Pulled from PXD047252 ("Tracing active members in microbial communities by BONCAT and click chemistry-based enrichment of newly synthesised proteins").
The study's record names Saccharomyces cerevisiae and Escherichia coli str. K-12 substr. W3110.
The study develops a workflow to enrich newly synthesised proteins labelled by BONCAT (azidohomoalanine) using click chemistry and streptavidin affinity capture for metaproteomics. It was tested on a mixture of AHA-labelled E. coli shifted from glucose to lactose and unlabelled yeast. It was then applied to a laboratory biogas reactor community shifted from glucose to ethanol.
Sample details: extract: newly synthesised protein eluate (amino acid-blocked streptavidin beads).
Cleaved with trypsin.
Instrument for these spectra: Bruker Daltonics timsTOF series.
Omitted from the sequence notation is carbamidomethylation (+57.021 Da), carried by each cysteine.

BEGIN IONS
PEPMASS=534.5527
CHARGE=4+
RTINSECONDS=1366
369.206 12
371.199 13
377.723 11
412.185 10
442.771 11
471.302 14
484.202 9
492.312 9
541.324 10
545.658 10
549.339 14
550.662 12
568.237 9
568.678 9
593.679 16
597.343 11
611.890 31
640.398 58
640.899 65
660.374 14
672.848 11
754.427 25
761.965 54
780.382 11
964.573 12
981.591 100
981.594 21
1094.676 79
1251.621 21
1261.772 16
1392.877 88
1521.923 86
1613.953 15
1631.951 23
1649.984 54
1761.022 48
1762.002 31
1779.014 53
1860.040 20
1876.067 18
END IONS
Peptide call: SATPEQELGKLPLGSRPAKR
Estimated probability: 99%
Also possible: none in contention
Molecular formula: C92H159N29O29
Calculated mass: 2134.1859 Da
Bonds covered: 11 of 19
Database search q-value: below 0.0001
Source protein: Phosphoenolpyruvate carboxylase (ppc, Q8X743)
Residues: 684-703
Organism: Escherichia coli
Measured neutral mass: 2134.182 Da
Order not shown by the fragments: S1-T3, L13-R16, P17-R20
Ion assignments: {"1392.877": "y13", "1521.923": "y14", "1094.676": "y10", "640.899": "y12++ M+1", "640.398": "y12++", "1649.984": "y15", "1779.014": "y16", "1761.022": "y16-H2O", "1762.002": "y16-NH3", "611.890": "y11++", "754.427": "y7-NH3", "1631.951": "y15-H2O", "981.594": "y9", "1876.067": "y17", "1261.772": "y12-H2O", "593.679": "y16+++", "471.302": "y4", "550.662": "y15+++", "964.573": "y9-NH3", "442.771": "y8++", "377.723": "y7-NH3++", "484.202": "int(PEQE)"}